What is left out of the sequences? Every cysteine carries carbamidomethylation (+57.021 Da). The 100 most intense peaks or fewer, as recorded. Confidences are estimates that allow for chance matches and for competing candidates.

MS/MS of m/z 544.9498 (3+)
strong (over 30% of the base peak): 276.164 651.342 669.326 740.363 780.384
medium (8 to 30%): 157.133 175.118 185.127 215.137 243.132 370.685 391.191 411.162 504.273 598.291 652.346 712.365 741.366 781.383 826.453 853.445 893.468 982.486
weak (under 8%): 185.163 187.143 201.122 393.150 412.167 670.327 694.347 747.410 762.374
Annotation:
mz,ion
175.118,y(1)
276.164,y(2)
391.191,y(3)
504.273,y(4)
651.342,y(5)
780.384,y(6)
893.468,y(7)
598.291,b(5)
669.326,b(6)
740.363,b(7)
370.685,b(7)++
853.445,b(8)
982.486,b(9)
762.374,y(6)-H2O
712.365,a(7)
157.133,int. AL-CO
185.127,int. AL
215.137,int. LE-CO
243.132,int. LE
652.346,y(5) isotope
670.327,b(6) isotope
741.366,b(7) isotope
781.383,y(6) isotope
Top candidate: NRTPEAALEFIDTR - 0.99
Elemental formula: C70H113N21O24
Explained intensity: 90%
Bonds covered: 9 of 13

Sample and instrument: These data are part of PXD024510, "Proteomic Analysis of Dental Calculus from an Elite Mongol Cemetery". The sample: organism: Homo sapiens; material: dental calculus (archaeological); extract: SP3 protein extraction, trypsin digest. For digestion, trypsin was used. Measurements were performed with Q Exactive as the instrument.